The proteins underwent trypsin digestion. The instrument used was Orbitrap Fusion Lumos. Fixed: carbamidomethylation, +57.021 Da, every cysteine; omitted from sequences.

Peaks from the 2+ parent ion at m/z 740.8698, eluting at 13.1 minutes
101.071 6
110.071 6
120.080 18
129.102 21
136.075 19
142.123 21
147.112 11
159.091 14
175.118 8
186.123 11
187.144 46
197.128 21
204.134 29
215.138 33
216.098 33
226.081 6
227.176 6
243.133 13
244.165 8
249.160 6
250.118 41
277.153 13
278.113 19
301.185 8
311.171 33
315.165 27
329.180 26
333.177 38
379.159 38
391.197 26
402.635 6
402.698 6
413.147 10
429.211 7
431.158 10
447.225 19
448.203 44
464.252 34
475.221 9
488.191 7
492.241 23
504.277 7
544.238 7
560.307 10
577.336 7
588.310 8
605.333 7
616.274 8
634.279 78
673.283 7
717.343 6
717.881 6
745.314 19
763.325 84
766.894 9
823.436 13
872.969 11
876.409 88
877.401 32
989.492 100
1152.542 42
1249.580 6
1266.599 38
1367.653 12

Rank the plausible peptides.
ITNYLLEWDEGK
Reliability: 0.99
Not ruled out: none found

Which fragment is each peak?
y1 +K at 147.112; y2 +G at 204.134; y3 +E at 333.177; y4 +D at 448.203; y5 +W at 634.279; y6 +E at 763.325; y7 +L at 876.409; y8 +L at 989.492; y9 +Y at 1152.542; y10 +N at 1266.599; y11 +T at 1367.653; b2 +IT at 215.138; b3 +N at 329.180; b4 +Y at 492.241; b5 +L at 605.333; y1-H2O at 129.102; y2-H2O at 186.123; y3-H2O at 315.165; y5-H2O at 616.274; y6-H2O at 745.314; y10-NH3 at 1249.580; b2-H2O at 197.128; b3-H2O at 311.171; b4-NH3 at 475.221; b5-NH3 at 588.310; a2 at 187.144; a3 at 301.185; a4 at 464.252; a5 at 577.336; int(TN) at 216.098; int(LL) at 227.176; int(LE) at 243.133; int(YL-CO) at 249.160; int(NY-CO) at 250.118; int(YL) at 277.153; int(NY) at 278.113; int(TNY) at 379.159; int(NYL) at 391.197; int(EWD-H2O) at 413.147; int(LEW) at 429.211; int(EWD) at 431.158; int(NYLL) at 504.277; int(LEWD) at 544.238; Y immonium at 136.075; W immonium at 159.091

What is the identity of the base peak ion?
What appears at m/z 989.492 is y8, namely the last 8 residues (LLEWDEGK), charge 1+.

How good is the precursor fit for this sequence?
The calculated m/z equals 740.8696; accordingly, the error equals +0.3 ppm.

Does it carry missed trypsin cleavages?
No missed cleavages.